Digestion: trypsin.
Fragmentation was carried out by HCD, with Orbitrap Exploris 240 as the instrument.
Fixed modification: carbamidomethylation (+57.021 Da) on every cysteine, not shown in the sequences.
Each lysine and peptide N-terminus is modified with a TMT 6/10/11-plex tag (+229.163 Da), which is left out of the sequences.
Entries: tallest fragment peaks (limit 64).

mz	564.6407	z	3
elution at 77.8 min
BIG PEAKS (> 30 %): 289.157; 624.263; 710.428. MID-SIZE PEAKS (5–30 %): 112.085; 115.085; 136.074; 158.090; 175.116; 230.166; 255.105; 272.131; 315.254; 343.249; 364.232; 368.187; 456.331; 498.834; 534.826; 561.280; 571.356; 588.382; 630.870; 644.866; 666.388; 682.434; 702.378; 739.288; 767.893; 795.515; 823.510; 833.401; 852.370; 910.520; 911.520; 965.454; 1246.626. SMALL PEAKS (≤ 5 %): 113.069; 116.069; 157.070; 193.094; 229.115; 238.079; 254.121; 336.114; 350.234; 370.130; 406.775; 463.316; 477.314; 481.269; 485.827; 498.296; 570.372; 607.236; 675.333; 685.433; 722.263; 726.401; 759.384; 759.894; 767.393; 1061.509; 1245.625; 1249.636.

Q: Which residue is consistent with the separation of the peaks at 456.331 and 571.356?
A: Difference 115.025, in line with aspartate (D) (residue mass 115.027).

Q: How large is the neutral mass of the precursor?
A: The value is 1690.900 Da, the product of (m/z − 1.00728) and 3.

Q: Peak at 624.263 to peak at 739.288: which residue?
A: gap=115.025; residue=aspartate (D); residue mass=115.027

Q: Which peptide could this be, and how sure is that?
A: ILDRLLDGYDNR
Estimated probability: 0.99

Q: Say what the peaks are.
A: y1 (175.116), y2 (289.157), y5 (624.263), y6 (739.288), y7 (852.370), y8 (965.454), y9++ (561.280), y11++ (675.333), b1 (343.249), b2 (456.331), b3 (571.356), b4++ (364.232), b6++ (477.314), b7++ (534.826), b9++ (644.866), b10++ (702.378), y1-NH3 (158.090), y2-NH3 (272.131), y5-NH3 (607.236), y6-NH3 (722.263), b4-NH3 (710.428), b5-NH3 (823.510), a1 (315.254), LD internal (229.115), DGY internal (336.114), LDRL internal (498.296), Imm-R-NH3 (112.085), Imm-Y (136.074), intact tag (230.166)